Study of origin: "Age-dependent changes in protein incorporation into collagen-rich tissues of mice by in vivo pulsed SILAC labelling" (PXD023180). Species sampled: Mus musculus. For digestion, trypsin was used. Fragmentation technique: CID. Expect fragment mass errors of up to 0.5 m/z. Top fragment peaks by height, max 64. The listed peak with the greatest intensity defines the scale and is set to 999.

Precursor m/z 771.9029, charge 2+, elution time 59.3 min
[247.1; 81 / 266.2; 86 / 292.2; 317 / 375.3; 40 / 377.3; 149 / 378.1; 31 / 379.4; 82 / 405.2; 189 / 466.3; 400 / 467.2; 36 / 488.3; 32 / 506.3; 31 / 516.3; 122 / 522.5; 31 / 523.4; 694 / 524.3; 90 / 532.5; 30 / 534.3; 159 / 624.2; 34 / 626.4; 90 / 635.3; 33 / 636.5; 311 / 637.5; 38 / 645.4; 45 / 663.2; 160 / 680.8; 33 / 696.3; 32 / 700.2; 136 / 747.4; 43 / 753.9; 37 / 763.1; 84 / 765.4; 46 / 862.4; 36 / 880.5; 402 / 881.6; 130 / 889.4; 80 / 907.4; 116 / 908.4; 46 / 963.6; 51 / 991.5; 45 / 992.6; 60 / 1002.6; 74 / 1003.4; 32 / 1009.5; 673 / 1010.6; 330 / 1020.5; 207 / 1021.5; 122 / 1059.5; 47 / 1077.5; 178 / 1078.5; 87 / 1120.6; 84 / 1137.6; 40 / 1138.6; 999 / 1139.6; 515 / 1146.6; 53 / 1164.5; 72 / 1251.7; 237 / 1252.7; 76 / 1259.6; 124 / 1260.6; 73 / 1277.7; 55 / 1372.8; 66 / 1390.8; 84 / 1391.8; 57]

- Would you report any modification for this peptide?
  Yes, this peptide carries a heavy SILAC label on K14.

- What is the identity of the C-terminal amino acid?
  That is lysine (K).

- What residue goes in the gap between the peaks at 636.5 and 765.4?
  Gap of 128.9 observed, consistent with residue mass 129.0 for glutamate (E).

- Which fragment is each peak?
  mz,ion
266.2,y2 +LK[+6.0201]
379.4,y3 +I
466.3,y4 +S
523.4,y5 +G
636.5,y6 +L
765.4,y7 +E
880.5,y8 +D
1009.5,y9 +E
1138.6,y10 +E
1251.7,y11 +I
626.4,y11^2+
700.2,y12^2+ +F
292.2,b3 +SGF
405.2,b4 +I
534.3,b5 +E
663.2,b6 +E
907.4,b8 +DE
1020.5,b9 +L
1077.5,b10 +G
1164.5,b11 +S
1277.7,b12 +I
1390.8,b13 +L
747.4,y7-18
862.4,y8-18
991.5,y9-18
1120.6,y10-18
516.3,b5-18
645.4,b6-18
889.4,b8-18
1002.6,b9-18
1059.5,b10-18
1146.6,b11-18
1259.6,b12-18
1372.8,b13-18
377.3,a4
635.3,a6
763.1,precursor-18^2+
467.2,y4 isotope
524.3,y5 isotope
637.5,y6 isotope
881.6,y8 isotope
908.4,b8 isotope
1003.4,b9-18 isotope
1010.6,y9 isotope
1021.5,b9 isotope
1078.5,b10 isotope
1139.6,y10 isotope
1252.7,y11 isotope
1260.6,b12-18 isotope
1391.8,b13 isotope

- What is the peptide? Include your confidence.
  SGFIEEDELGSILK[+6.0201]
Est. probability: 0.99
Other possibilities: none in contention

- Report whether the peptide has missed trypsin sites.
  Count: 0.